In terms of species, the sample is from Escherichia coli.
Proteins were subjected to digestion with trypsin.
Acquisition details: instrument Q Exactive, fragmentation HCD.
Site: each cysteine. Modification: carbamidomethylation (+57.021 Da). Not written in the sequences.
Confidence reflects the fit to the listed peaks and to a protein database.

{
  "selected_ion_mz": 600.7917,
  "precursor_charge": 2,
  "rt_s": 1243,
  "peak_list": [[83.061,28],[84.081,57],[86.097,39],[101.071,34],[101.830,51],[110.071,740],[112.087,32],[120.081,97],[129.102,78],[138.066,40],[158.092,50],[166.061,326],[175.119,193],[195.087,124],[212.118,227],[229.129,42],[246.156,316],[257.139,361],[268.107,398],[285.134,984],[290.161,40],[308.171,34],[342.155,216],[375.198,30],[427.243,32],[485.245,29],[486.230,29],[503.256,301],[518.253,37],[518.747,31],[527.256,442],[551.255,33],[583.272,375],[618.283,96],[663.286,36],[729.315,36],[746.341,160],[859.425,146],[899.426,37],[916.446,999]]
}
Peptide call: FHGLQDQEAR
Confidence in the match: secure
Other candidates: n/a
PTMs: none
Elemental formula: C51H77N17O17
Calculated mass: 1199.5683 Da
Precursor error: +0.4 ppm
Bonds covered: 9 of 9
Taxon: Escherichia coli
Neutral mass: 1199.569 Da
Fragment ions: {"imm L/I": 86.097, "imm Q": 101.071, "imm H": 110.071, "imm R-NH3": 112.087, "imm F": 120.081, "y1-NH3": 158.092, "y1": 175.119, "internal HG": 195.087, "y2-NH3": 229.129, "y2": 246.156, "a2": 257.139, "b2": 285.134, "internal HGL": 308.171, "b3": 342.155, "y3": 375.198, "y4-H2O": 485.245, "y4-NH3": 486.230, "y4": 503.256, "y9-H2O^2": 518.253, "y9-NH3^2": 518.747, "y9^2": 527.256, "y5": 618.283, "y6-NH3": 729.315, "y6": 746.341, "y7": 859.425, "y8-NH3": 899.426, "y8": 916.446}